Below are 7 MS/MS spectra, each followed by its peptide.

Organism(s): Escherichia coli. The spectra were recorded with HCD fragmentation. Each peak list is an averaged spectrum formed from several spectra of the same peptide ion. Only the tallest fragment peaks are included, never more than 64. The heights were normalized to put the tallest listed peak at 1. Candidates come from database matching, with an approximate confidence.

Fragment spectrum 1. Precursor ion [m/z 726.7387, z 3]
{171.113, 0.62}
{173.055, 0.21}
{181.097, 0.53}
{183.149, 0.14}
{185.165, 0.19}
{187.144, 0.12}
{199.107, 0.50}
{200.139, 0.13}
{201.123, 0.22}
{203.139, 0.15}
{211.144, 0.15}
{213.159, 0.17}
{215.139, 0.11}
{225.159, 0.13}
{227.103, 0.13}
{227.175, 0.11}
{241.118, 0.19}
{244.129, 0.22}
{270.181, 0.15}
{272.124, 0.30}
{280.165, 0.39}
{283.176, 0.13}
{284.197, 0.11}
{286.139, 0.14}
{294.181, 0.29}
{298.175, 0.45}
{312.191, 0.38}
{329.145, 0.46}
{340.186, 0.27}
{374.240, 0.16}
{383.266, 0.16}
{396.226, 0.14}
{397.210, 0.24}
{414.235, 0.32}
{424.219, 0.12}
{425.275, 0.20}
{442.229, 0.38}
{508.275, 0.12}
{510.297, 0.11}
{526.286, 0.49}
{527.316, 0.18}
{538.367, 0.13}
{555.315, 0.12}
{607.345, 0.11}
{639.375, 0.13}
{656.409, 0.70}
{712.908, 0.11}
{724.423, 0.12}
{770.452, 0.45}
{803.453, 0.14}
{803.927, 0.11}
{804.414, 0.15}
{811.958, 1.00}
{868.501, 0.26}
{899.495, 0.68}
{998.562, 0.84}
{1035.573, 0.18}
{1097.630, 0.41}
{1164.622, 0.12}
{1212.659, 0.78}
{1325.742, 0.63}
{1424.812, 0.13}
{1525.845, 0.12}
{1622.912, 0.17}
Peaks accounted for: 374.24 is y3 +NLK, 173.06 is b2 +DG, 272.12 is b3 +V, 329.15 is b4 +G, 442.23 is b5 +L, 555.32 is b6 +L, 803.45 is y14-H2O 2+, 424.22 is b5-H2O, 244.13 is a3, 414.24 is a5, 527.32 is a6
Likeliest peptide: DGVGLLPTVLDVVENPK(+58.01)NLK
Conf.: probable
Theoretical neutral mass: 2177.1943 Da
Order taken from the database: D1-G2, P7-K17, N18-K20

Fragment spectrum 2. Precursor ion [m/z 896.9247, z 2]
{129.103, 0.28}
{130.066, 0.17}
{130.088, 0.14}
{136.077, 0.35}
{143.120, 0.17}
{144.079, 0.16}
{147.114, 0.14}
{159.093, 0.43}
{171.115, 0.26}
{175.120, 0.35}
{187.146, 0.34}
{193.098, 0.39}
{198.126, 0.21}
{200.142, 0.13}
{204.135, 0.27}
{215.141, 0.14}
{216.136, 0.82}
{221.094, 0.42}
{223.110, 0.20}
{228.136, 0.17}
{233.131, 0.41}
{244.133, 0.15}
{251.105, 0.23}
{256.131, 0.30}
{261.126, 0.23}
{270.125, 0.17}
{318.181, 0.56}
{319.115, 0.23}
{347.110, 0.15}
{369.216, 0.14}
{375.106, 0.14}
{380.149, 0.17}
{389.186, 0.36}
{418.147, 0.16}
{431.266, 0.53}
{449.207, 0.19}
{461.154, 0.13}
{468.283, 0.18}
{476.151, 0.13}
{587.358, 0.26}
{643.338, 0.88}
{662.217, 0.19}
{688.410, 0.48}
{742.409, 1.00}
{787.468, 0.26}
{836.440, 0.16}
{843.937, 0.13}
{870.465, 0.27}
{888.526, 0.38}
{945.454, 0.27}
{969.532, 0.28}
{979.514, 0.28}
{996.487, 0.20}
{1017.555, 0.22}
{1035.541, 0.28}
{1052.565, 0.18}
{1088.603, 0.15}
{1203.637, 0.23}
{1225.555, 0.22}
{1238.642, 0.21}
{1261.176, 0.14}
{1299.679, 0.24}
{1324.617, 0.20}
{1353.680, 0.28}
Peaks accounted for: 147.11 is y1 +K, 204.14 is y2 +G, 318.18 is y3 +N, 431.27 is y4 +I, 587.36 is y6 +GV, 688.41 is y7 +T, 787.47 is y8 +V, 888.53 is y9 +T, 1017.56 is y10 +E, 1088.60 is y11 +A, 1203.64 is y12 +D, 129.10 is y1-H2O, 130.09 is y1-NH3, 270.13 is a1, 136.08 is immonium Y
Likeliest peptide: (+226.08)-AYEDAETVTGVINGK
Conf.: confident
Theoretical neutral mass: 1791.8349 Da
Order taken from the database: A1-E3, G10-V11

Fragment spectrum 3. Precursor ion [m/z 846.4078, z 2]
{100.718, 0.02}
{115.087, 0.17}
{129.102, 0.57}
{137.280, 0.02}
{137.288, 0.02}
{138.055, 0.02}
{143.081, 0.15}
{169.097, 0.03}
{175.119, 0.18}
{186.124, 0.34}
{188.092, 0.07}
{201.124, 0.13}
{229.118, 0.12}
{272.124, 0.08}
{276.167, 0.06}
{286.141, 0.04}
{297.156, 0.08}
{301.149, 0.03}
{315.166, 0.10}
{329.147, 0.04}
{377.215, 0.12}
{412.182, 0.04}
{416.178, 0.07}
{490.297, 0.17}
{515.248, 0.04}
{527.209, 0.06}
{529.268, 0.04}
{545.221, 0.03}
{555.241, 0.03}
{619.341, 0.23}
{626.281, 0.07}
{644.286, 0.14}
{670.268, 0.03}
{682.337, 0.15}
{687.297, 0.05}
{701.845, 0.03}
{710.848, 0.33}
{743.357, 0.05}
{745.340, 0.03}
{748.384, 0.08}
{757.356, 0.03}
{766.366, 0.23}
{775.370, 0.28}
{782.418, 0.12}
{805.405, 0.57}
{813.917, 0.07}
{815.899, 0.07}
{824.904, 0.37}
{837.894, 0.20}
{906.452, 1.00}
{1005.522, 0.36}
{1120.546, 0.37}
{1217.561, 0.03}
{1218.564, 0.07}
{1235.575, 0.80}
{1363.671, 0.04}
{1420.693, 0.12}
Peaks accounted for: 175.12 is y1 +R, 276.17 is y2 +T, 377.22 is y3 +T, 490.30 is y4 +L, 619.34 is y5 +E, 748.38 is y6 +E, 805.41 is y7 +G, 906.45 is y8 +T, 1005.52 is y9 +V, 1120.55 is y10 +D, 1235.58 is y11 +D, 1363.67 is y12 +K, 682.34 is y12 2+, 1420.69 is y13 +G, 710.85 is y13 2+, 775.37 is y14 2+ +E, 143.08 is b1 +(+43.01)-V, 272.12 is b2 +E, 329.15 is b3 +G, 687.30 is b6 +KDD, 1217.56 is y11-H2O, 701.85 is y13-H2O 2+, 766.37 is y14-H2O 2+, 555.24 is b5-NH3, 670.27 is b6-NH3, 115.09 is a1, 301.15 is a3, 837.89 is precursor-NH3 2+, 186.12 is internal GK, 201.12 is internal VT, 297.16 is internal EGK-H2O, 315.17 is internal EGK, 416.18 is internal GKDD
Likeliest peptide: (+43.01)-VEGKDDVTGEELTTR
Conf.: confident
Theoretical neutral mass: 1690.8010 Da
Order taken from the database: none

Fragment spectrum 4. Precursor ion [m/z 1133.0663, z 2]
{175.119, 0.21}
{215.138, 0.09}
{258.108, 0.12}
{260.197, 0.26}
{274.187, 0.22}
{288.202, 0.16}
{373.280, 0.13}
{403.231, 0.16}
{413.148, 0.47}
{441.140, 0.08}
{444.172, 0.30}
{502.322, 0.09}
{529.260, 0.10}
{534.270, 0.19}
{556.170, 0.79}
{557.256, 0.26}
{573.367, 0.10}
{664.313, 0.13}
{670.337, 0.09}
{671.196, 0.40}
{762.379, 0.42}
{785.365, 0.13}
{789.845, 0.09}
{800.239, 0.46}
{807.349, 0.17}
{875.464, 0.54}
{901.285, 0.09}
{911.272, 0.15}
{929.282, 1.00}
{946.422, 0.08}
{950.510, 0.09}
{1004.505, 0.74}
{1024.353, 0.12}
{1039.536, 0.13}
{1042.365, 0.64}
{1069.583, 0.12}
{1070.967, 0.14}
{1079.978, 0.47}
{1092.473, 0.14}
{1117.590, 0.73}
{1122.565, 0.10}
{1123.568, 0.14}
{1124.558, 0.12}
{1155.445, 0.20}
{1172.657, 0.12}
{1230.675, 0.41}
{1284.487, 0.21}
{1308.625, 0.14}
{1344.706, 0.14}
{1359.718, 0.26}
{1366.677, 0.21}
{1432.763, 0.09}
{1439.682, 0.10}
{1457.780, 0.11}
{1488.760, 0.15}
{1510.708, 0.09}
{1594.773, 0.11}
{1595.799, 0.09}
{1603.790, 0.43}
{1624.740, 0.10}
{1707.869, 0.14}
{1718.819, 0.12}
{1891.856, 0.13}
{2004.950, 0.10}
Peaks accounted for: 175.12 is y1 +R, 288.20 is y2 +I, 403.23 is y3 +D, 950.51 is y8, 1122.57 is y10 +GN(+0.98), 1308.63 is y12 +GE, 1439.68 is y13 +M, 1510.71 is y14 +A, 1624.74 is y15 +N, 215.14 is b2 +IT, 1124.56 is precursor-NH3 2+
Likeliest peptide: ITLEALNAMGEGN(+0.98)MVGFLDIR
Conf.: probable
Theoretical neutral mass: 2264.1181 Da
Order taken from the database: I1-T2, L3-L6, G10-E11, G12-N13, M14-L18

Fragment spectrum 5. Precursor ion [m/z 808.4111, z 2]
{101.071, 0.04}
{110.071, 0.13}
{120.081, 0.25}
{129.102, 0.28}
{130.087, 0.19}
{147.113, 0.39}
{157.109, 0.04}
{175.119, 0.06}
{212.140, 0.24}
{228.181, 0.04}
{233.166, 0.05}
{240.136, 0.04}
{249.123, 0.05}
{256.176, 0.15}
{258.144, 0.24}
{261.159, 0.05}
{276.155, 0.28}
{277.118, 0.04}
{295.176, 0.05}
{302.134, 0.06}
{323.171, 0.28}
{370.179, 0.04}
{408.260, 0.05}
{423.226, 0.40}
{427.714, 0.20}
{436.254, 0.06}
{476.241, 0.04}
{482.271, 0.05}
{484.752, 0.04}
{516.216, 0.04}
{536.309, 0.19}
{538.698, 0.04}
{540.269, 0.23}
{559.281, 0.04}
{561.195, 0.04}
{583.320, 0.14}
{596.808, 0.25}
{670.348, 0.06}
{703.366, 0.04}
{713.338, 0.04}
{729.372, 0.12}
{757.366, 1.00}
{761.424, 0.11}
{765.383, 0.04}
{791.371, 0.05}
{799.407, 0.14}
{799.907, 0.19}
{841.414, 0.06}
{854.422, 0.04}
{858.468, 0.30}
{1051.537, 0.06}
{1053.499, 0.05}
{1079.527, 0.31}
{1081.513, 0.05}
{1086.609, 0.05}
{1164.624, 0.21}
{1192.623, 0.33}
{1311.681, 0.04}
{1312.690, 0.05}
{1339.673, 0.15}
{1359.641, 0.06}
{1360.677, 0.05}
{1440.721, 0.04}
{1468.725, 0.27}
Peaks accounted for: 147.11 is y1 +K, 276.16 is y2 +E, 423.23 is y3 +F, 536.31 is y4 +L, 761.42 is y6 +PQ, 858.47 is y7 +P, 256.18 is b2 +RV, 482.27 is b4 +PE, 583.32 is b5 +T, 129.10 is y1-H2O, 130.09 is y1-NH3, 258.14 is y2-H2O, 228.18 is a2, 799.41 is precursor-H2O 2+, 799.91 is precursor-NH3 2+, 323.17 is internal PPQ, 436.25 is internal PPQL, 101.07 is immonium Q, 120.08 is immonium F
Likeliest peptide: RVPETM(+43.99)PPQLFEK
Conf.: confident
Theoretical neutral mass: 1614.8076 Da
Order taken from the database: R1-V2, P3-E4, P8-Q9

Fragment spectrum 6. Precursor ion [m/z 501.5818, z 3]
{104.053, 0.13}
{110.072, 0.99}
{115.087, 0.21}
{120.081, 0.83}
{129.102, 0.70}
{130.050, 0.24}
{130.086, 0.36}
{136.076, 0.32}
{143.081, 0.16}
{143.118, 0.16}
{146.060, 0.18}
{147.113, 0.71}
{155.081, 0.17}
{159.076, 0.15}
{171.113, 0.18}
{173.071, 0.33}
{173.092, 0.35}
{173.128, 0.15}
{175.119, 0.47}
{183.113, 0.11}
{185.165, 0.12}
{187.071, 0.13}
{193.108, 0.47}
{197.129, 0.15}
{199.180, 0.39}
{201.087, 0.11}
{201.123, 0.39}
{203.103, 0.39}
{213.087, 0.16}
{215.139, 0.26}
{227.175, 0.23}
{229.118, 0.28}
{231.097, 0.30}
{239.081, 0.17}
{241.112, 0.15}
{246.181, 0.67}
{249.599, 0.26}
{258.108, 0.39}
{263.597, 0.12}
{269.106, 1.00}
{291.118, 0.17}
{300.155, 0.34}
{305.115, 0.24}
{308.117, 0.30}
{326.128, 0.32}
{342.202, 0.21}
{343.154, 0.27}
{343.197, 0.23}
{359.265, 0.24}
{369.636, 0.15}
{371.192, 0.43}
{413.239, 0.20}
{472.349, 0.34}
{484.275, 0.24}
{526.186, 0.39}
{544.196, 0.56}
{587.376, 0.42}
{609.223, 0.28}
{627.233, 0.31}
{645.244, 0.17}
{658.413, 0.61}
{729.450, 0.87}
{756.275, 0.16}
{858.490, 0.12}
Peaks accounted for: 147.11 is y1 +K, 246.18 is y2 +V, 359.27 is y3 +I, 472.35 is y4 +L, 587.38 is y5 +D, 658.41 is y6 +A, 729.45 is y7 +A, 858.49 is y8 +E, 269.11 is b2 +HM, 326.13 is b3 +G, 544.20 is b4 +W(+31.99), 645.24 is b5 +T, 129.10 is y1-H2O, 130.09 is y1-NH3, 308.12 is b3-H2O, 526.19 is b4-H2O, 263.60 is b4-H2O 2+, 627.23 is b5-H2O, 756.28 is b6-H2O, 241.11 is a2, 115.09 is internal AA-CO, 143.08 is internal AA, 159.08 is internal AD-CO, 173.09 is internal EA-CO, 187.07 is internal AD, 199.18 is internal LI-CO, 201.09 is internal EA, 201.12 is internal DL-CO, 203.10 is internal TE-CO, 213.09 is internal TE-H2O, 227.18 is internal LI, 229.12 is internal DL, 231.10 is internal TE, 258.11 is internal AAD, 300.16 is internal ADL, 342.20 is internal DLI, 371.19 is internal AADL, 413.24 is internal ADLI, 104.05 is immonium M, 110.07 is immonium H
Likeliest peptide: HMGW(+31.99)TEAADLIVK
Conf.: confident
Theoretical neutral mass: 1501.7235 Da
Order taken from the database: H1-M2

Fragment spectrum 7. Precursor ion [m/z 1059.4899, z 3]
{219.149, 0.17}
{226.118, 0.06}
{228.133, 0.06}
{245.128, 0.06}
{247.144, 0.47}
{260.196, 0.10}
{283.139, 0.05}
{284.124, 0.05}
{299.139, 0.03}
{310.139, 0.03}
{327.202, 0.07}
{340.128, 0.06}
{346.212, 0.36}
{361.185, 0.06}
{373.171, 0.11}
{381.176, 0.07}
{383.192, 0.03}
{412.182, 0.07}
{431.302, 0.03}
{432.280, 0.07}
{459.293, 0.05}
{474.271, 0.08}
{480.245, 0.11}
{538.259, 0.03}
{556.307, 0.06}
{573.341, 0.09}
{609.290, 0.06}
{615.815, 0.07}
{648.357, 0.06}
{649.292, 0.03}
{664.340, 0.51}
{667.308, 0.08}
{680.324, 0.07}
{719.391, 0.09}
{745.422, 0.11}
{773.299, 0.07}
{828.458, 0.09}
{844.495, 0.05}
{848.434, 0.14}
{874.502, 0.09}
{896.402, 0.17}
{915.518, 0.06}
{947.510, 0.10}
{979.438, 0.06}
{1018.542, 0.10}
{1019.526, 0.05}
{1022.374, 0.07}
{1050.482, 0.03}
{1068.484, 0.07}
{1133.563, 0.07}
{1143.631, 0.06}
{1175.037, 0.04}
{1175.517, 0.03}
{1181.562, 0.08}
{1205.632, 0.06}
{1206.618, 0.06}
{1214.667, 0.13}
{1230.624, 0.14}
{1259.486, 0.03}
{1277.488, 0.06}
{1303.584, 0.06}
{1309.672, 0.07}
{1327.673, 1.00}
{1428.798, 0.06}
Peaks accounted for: 260.20 is y2 +LK, 432.28 is y4 +TA, 648.36 is y6 +TD, 719.39 is y7 +A, 848.43 is y8 +E, 947.51 is y9 +V, 1018.54 is y10 +A, 1133.56 is y11 +D, 1230.62 is y12 +P, 615.82 is y12 2+, 1327.67 is y13 +P, 664.34 is y13 2+, 1303.58 is y25 2+, 247.14 is b2 +FV, 474.27 is b4 +IN, 1309.67 is y13-H2O, 219.15 is a2, 228.13 is internal IN, 283.14 is internal PNA, 284.12 is internal PDA, 310.14 is internal PPD, 327.20 is internal VIN, 381.18 is internal PPDA, 383.19 is internal PDAV, 412.18 is internal PNAE, 480.25 is internal PPDAV, 538.26 is internal PGTPNA, 609.29 is internal PPDAVE
Likeliest peptide: FVINPGTPNAEC(+57.02)GVSYC(+39.99)PPDAVEATDTALK
Conf.: probable
Theoretical neutral mass: 3175.4478 Da
Order taken from the database: F1-V2, I3-N4, G6-C17, T25-D26, T27-A28, L29-K30